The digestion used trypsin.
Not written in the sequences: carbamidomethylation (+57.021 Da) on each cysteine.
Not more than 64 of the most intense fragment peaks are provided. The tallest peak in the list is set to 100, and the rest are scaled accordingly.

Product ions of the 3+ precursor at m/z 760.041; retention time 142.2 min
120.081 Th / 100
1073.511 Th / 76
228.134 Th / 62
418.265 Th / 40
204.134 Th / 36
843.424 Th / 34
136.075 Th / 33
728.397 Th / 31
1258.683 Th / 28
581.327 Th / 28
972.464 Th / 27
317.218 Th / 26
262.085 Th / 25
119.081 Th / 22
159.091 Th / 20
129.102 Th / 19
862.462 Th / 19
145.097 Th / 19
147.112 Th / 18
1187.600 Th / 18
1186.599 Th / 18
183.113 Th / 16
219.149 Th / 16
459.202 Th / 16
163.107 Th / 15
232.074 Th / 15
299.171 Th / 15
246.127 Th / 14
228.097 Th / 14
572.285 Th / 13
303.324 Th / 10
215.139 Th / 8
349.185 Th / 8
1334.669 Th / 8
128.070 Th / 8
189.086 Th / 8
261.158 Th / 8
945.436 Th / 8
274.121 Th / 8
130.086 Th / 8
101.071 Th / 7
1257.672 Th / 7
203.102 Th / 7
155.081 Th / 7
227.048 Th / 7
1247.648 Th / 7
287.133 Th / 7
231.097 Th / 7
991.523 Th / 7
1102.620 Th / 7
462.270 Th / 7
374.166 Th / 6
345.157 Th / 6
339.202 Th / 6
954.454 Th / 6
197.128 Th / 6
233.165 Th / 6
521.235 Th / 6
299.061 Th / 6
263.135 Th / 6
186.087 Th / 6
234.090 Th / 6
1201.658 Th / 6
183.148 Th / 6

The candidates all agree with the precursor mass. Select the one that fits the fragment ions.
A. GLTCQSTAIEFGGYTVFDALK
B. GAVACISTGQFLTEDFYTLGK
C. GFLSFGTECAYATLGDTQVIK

B
Compare the matched b and y ions: 1 for A, 15 for B and 1 for C.

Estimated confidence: 99%
Interpreted peaks:
Imm-F 120.081
y9+ 1073.511
b3+ 228.134
y4+ 418.265
y2+ 204.134
y7+ 843.424
Imm-Y 136.075
y6+ 728.397
y5+ 581.327
y8+ 972.464
y3+ 317.218
y1-H2O+ 129.102
y1+ 147.112
y10+ isotope 1187.600
y10+ 1186.599
b5+ 459.202
int AC 232.074
b4+ 299.171
int CI-CO 246.127
b6+ 572.285
int LT 215.139
int ST 189.086
int FL 261.158
b10+ 945.436
int CI 274.121
y1-NH3+ 130.086
a2+ 101.071
int TE-CO 203.102
int TGQ 287.133
int TE 231.097
int STGQ 374.166
int ACI 345.157
y8-H2O+ 954.454
int LT-H2O 197.128
int FL-CO 233.165
int GQ 186.087